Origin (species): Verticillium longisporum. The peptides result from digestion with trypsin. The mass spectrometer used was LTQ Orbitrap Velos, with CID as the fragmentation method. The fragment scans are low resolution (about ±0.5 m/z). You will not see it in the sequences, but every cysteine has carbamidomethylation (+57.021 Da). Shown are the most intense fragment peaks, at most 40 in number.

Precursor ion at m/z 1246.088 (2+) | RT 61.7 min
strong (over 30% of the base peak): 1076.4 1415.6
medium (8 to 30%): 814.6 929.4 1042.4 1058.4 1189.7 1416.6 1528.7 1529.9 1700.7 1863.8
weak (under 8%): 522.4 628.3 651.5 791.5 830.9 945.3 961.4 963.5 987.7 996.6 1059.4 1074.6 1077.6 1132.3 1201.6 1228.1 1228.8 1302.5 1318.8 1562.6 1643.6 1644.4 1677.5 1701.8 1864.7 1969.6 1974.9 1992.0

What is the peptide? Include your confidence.
  VEDGVQYGDLPEFLDYEYIAR	0.99

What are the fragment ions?
y4 (522.4) | y6 +YE (814.6) | y7 +D (929.4) | y8 +L (1042.4) | y9 +F (1189.7) | y11 +PE (1415.6) | y12 +L (1528.7) | y13 +D (1643.6) | y14 +G (1700.7) | y15 +Y (1863.8) | y16 +Q (1992.0) | y16++ (996.6) | y18++ +GV (1074.6) | y19++ +D (1132.3) | b6 (628.3) | b9 +YGD (963.5) | b10 +L (1076.4) | b12 +PE (1302.5) | b14 +FL (1562.6) | b15 +D (1677.5) | b17 +YE (1969.6) | y16-NH3 (1974.9) | b9-H2O (945.3) | b10-H2O (1058.4) | b10 13C (1077.6) | y11 13C (1416.6) | y14 13C (1701.8) | y15 13C (1864.7)

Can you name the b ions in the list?
b6, b9, b10, b12, b14, b15 and b17.

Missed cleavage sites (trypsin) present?
Zero missed sites.

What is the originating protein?
Peptide hydrolase (BN1723_009103, A0A0G4KLM0), residues 424 to 444 (other genes whose proteins hold it: 4).

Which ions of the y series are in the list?
y4, y6, y7, y8, y9, y11, y12, y13, y14, y15, y16, y18 and y19.